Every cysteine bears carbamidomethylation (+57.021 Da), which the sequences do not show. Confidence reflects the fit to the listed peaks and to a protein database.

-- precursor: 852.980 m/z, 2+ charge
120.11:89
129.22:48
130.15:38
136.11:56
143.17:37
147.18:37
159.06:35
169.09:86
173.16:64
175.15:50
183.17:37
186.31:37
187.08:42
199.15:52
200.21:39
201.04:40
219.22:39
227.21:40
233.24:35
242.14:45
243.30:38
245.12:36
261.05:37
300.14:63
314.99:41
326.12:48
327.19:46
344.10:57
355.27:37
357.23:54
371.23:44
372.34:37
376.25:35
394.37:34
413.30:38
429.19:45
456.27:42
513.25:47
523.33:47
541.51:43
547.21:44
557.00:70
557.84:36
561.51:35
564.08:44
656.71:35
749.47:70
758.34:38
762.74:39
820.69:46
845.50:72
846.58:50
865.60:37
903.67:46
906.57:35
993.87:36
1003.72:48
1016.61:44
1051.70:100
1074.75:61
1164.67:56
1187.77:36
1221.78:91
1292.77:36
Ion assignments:
* 1051.70 = y11
* 1221.78 = y13
* 169.09 = b2-H2O
* 749.47 = y7
* 300.14 = b3
* 136.11 = imm Y
* 1164.67 = y12
* 129.22 = y1-H2O
* 523.33 = b6-H2O
* 820.69 = y8
* 541.51 = b6
* 187.08 = b2
* 413.30 = b4
* 147.18 = y1
* 1292.77 = y14
* 159.06 = a2
Sequence: EGILAGISSGAALYAAIK
Assignment confidence: 99%
Close rivals: -
Mods: none; Elemental formula: C77H129N19O24; Theoretical neutral mass: 1703.9458 Da; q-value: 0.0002; Order not fixed by the main ion series: E1-G2, S8-G10, A12-I17

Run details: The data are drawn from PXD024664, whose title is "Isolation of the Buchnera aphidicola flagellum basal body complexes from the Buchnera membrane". The sample under study is from Buchnera aphidicola str. APS (Acyrthosiphon pisum). Buchnera cells isolated from pea aphids, lysed (lysozyme, EDTA, Triton, DNase), pH 10, 5000g spins, 30,000g pellet in TET buffer; SDS-PAGE bands excised; C18 nanoLC-MS/MS on Orbitrap Fusion, HCD; SEQUEST/Proteome Discoverer. Sample details: strain: APS (symbiont of Acyrthosiphon pisum); material: Buchnera cells isolated from pea aphids; host: Acyrthosiphon pisum line LSR1, 4th instar. The digestion used trypsin. The spectra were recorded on Orbitrap Fusion. Expect fragment mass errors of up to 0.5 m/z.